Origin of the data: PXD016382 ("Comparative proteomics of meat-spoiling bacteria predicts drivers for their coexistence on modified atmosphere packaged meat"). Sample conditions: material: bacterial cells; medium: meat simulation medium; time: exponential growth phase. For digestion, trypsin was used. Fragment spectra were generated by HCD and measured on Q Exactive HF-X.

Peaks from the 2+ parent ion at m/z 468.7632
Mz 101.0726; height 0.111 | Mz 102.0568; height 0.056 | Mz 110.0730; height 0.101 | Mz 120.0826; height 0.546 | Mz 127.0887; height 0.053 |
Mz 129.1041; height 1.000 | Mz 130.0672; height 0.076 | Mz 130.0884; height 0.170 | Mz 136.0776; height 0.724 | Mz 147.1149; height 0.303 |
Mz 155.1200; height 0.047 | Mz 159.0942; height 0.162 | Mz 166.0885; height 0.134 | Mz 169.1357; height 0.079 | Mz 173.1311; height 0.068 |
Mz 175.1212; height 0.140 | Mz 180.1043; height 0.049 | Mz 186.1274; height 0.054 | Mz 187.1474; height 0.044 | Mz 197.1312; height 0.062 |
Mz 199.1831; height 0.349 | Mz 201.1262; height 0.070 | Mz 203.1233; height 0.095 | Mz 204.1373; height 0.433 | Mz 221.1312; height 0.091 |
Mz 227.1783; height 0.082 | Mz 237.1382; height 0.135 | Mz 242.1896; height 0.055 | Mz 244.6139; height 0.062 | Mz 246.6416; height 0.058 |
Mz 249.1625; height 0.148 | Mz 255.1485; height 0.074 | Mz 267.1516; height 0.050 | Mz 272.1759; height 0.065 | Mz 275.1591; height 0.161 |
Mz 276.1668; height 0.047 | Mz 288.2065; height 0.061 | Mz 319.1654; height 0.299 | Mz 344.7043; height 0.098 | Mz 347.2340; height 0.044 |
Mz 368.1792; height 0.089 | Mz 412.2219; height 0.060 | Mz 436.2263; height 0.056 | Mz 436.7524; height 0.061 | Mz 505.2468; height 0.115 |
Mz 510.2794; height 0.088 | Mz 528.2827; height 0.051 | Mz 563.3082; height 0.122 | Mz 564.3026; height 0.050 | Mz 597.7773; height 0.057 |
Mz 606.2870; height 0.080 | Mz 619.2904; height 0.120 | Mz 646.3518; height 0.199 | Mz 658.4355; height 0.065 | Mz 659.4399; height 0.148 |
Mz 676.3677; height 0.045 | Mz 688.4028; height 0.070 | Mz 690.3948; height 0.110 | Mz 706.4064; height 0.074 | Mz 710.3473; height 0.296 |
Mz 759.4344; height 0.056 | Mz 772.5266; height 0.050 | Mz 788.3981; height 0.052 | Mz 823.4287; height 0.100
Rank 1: IIM(+15.99)SESLK - firm, 99%
Modifications: oxidation on M3
Molecular formula: C40H73N9O14S
Matched intensity: 33%
Backbone bonds with an ion: 5 of 7
Order not fixed by the main ion series: S4-E5, S6-L7
Peak assignments:
- y1, 147.1149
- y3, 347.2340
- y5, 563.3082
- y6, 710.3473
- y7, 823.4287
- y7++, 412.2219
- b2, 227.1783
- y1-H2O, 129.1041
- y1-NH3, 130.0884
- y2-H2O, 242.1896
- y6-CH4SO, 646.3518
- y7-CH4SO, 759.4344
- a2, 199.1831
- immonium E, 102.0568